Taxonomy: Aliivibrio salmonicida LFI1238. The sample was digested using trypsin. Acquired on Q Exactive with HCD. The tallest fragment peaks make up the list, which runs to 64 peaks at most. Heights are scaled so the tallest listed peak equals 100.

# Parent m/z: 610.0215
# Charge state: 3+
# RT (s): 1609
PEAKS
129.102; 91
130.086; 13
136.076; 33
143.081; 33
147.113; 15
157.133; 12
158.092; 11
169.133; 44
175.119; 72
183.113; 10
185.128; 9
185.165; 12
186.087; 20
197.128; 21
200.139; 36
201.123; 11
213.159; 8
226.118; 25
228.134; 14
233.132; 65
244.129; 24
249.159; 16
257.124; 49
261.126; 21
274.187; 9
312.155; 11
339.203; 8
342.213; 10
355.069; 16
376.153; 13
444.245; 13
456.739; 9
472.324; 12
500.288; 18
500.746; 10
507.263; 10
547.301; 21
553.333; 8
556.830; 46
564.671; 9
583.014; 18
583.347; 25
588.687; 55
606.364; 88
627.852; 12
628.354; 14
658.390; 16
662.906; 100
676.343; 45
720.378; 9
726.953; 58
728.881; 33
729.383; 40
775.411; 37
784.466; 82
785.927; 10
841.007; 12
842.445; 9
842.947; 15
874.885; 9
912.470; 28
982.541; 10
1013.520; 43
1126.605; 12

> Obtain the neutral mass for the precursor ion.
1827.043 Da, from (m/z − 1.00728) × 3.

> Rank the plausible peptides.
1. M(ox)LDKLVIANRGEIALR (very high)

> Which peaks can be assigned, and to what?
158.092 → y1-NH3
175.119 → y1
197.128 → b2-CH4SO
233.132 → a2
261.126 → b2
312.155 → b3-CH4SO
342.213 → y3-NH3
376.153 → b3
472.324 → y4
500.288 → y9 2+
553.333 → b5-CH4SO
556.830 → y10 2+
588.687 → parent-CH4SO 3+
606.364 → y11 2+
658.390 → y6
662.906 → y12 2+
726.953 → y13 2+
784.466 → y14 2+
841.007 → y15 2+
982.541 → y9-NH3